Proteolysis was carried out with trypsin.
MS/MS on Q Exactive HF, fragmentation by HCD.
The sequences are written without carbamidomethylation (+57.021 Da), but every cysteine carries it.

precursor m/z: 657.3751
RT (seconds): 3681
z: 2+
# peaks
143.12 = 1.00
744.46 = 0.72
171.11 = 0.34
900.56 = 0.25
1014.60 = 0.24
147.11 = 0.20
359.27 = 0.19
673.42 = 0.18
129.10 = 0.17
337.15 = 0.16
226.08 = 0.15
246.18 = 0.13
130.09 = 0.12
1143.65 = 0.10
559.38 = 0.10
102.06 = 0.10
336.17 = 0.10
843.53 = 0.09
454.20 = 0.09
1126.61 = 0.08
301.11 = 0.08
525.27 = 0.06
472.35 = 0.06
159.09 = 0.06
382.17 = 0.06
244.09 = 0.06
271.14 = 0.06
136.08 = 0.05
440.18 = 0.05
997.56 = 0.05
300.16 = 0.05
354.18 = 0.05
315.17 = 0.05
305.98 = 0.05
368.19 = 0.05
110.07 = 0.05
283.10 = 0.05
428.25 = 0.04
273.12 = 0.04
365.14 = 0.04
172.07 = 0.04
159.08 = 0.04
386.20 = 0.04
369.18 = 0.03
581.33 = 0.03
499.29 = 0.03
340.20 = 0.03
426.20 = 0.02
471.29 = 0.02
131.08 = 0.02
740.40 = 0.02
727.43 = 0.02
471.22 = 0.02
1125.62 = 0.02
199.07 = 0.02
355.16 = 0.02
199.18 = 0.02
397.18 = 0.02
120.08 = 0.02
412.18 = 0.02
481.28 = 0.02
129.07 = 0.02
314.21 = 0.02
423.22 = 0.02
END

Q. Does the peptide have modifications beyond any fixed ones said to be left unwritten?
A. None to report.

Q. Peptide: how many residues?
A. Length: 13 residues.

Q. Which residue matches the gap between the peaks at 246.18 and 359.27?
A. Here the gap is 113.09, a match for leucine or isoleucine (L/I) with its residue mass of 113.08.

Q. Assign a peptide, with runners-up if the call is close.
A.
1. GIENGVANSILVK (confidence 99%)

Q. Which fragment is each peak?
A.
m/z 102.06: immonium E
m/z 129.10: y1-H2O
m/z 130.09: y1-NH3
m/z 143.12: a2
m/z 147.11: y1
m/z 171.11: b2
m/z 172.07: NG internal
m/z 226.08: EN-H2O internal
m/z 244.09: EN internal
m/z 246.18: y2
m/z 271.14: NGV internal
m/z 273.12: ANS internal
m/z 283.10: ENG-H2O internal
m/z 300.16: b3
m/z 301.11: ENG internal
m/z 314.21: SIL internal
m/z 315.17: NSI internal
m/z 359.27: y3
m/z 386.20: ANSI internal
m/z 397.18: b4-NH3
m/z 428.25: NSIL internal
m/z 454.20: b5-NH3
m/z 471.22: b5
m/z 472.35: y4
m/z 499.29: y10-NH3++
m/z 559.38: y5
m/z 673.42: y6
m/z 727.43: y7-NH3
m/z 744.46: y7
m/z 843.53: y8
m/z 900.56: y9
m/z 997.56: y10-NH3
m/z 1014.60: y10
m/z 1125.62: y11-H2O
m/z 1126.61: y11-NH3
m/z 1143.65: y11

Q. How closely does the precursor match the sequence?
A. That is an error of +0.4 ppm, since the calculated m/z is 657.3748.

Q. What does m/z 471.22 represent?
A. m/z 471.22 is due to b5, that is, the first 5 residues (GIENG), charge 1+.

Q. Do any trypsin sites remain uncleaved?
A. None.

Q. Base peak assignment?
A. m/z 143.12 is due to a2, that is, the first 2 residues (GI), charge 1+, minus CO.